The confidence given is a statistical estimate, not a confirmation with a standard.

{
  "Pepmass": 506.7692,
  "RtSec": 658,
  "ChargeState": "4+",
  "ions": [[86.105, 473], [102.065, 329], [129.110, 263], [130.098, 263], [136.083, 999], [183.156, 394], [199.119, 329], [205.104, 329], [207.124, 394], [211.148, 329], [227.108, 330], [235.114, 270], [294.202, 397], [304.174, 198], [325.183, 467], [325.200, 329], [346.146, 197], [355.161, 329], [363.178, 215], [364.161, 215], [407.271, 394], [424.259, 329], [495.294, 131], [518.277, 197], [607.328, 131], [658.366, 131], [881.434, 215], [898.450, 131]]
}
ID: AYPLNVLEPEQYAELFK
Confidence: probable, 90%
Molecular formula: C96H142N20O28
Mass error: +8.6 ppm
Share of listed intensity explained: 12%
Observed mass: 2023.048 Da
What each peak is: y(3) at 407.271, y(5)^2 at 304.174, y(7) at 898.450, b(6) at 658.366, y(7)-NH3 at 881.434

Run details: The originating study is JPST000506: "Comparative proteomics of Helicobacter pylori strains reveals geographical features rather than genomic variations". Conditions of this sample: organism: Helicobacter pylori. Digest: trypsin.